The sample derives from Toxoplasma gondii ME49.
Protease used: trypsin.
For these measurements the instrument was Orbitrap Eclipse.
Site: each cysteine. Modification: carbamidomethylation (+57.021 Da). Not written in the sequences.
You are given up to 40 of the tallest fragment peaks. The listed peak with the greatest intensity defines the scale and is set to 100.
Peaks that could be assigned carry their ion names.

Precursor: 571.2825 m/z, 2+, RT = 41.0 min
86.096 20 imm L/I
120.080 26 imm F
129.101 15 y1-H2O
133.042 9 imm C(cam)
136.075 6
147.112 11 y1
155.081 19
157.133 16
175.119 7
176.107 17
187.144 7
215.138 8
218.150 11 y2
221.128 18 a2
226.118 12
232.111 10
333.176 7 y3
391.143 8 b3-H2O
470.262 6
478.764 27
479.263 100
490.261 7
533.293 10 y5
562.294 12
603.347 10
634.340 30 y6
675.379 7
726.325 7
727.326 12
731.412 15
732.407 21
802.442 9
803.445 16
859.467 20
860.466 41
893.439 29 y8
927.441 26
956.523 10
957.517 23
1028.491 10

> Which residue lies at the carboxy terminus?
K (lysine).

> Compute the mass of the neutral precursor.
It comes to 1140.550 Da, via (m/z − 1.00728) × 2.

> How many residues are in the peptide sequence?
Residue count: 10.

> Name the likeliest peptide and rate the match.
FTCVTSLDAK
Assignment confidence: 99%
Likely also present: AIPGAGALSGAGAK/2 at m/z 570.82, with 490.261 y6, 603.347 y7, 802.442 y10, 859.467 y11